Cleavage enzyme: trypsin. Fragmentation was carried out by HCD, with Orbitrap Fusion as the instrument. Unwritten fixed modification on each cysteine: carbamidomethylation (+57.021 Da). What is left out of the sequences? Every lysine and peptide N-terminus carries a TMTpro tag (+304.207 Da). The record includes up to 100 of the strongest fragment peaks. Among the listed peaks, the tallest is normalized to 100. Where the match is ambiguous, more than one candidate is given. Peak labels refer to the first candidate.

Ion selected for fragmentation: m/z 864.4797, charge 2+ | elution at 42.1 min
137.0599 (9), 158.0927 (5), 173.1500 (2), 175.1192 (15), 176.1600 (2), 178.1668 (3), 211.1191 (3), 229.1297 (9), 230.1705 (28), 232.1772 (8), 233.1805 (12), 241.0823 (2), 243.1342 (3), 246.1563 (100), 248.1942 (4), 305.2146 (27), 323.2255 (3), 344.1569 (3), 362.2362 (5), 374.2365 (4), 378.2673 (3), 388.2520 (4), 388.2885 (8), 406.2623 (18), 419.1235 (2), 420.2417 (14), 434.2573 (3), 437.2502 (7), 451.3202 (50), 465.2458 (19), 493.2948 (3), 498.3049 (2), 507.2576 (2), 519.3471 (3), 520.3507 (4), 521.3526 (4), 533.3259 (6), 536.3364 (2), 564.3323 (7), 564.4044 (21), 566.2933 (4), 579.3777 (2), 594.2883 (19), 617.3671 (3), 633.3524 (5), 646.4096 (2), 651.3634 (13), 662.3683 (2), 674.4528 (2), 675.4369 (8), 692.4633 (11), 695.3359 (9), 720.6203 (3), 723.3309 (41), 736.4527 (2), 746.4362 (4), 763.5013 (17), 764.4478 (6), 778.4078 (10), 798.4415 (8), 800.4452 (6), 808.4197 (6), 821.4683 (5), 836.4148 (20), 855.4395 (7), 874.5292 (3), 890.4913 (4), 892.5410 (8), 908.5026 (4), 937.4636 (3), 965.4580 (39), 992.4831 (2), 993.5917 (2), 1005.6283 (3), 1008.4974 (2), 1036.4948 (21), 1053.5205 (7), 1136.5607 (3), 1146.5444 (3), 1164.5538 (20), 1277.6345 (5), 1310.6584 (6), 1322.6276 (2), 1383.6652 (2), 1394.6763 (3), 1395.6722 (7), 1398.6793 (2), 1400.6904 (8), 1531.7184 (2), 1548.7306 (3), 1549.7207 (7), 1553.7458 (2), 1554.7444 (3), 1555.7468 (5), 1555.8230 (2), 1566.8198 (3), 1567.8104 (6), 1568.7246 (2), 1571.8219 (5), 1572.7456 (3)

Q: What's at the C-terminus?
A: Lysine, K.

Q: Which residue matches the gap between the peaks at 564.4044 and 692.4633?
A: The spacing of 128.0589 matches glutamine (Q), whose residue mass is 128.0586.

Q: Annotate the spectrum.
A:
451.3202,y1 +K
564.4044,y2 +L
692.4633,y3 +Q
763.5013,y4 +A
892.5410,y5 +E
1005.6283,y6 +L
465.2458,b1 +C
594.2883,b2 +E
723.3309,b3 +E
836.4148,b4 +L
965.4580,b5 +E
1036.4948,b6 +A
1164.5538,b7 +Q
1277.6345,b8 +L
674.4528,y3-18
675.4369,y3-17
874.5292,y5-18
1146.5444,b7-18
437.2502,a1
566.2933,a2
695.3359,a3
808.4197,a4
937.4636,a5
1008.4974,a6
1136.5607,a7
305.2146,tag ion

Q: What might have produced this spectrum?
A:
- CEELEAQLK [0.99]